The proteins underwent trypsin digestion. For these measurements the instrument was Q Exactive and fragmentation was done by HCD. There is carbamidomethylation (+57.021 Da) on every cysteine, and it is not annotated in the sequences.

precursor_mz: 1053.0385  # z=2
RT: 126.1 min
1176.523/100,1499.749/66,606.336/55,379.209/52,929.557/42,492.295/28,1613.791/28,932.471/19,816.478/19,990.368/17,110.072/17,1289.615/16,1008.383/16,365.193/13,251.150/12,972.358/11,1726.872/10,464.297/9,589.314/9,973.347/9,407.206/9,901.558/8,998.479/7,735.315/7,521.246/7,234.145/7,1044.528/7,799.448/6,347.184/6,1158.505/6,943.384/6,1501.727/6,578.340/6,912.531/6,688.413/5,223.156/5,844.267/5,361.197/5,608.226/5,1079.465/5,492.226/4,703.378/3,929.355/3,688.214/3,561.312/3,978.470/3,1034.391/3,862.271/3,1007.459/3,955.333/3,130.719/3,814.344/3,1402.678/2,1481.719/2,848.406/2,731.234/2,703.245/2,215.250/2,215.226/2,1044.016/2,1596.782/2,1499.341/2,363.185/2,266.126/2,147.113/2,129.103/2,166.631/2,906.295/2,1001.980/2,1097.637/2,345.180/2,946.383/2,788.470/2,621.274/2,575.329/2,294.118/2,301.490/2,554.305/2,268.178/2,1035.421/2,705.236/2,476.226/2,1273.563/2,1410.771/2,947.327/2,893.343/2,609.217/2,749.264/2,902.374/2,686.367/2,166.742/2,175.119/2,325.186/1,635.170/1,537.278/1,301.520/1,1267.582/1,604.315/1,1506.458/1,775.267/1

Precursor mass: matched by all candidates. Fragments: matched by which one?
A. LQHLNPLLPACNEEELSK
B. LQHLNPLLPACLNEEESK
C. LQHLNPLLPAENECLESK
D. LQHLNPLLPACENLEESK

LQHLNPLLPACLNEEESK, labeled B. Matched b and y ions stand at 19 for A, 22 for B, 18 for C and 20 for D.

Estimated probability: 99%
Peak labels:
110.072: imm H
129.103: y1-H2O+
147.113: y1+
223.156: int. HL-CO
234.145: y2+
251.150: int. HL
266.126: int. QH
325.186: int. LNP
345.180: y3-H2O+
361.197: b3-H2O+
363.185: y3+
365.193: int. HLN
379.209: b3+
464.297: a4+
492.226: y4+
492.295: b4+
578.340: a5+
589.314: b5-NH3+
606.336: b5+
621.274: y5+
686.367: b6-NH3+
703.378: b6+
735.315: y6+
799.448: b7-NH3+
816.478: b7+
848.406: y7+
901.558: a8+
912.531: b8-NH3+
929.557: b8+
932.471: y16++
1044.016: prec-H2O++
1044.528: prec-NH3++
1079.465: y9+
1097.637: b10+
1158.505: y10-H2O+
1176.523: y10+
1289.615: y11+
1402.678: y12+
1481.719: y13-H2O+
1499.749: y13+
1596.782: y14-NH3+
1613.791: y14+
1726.872: y15+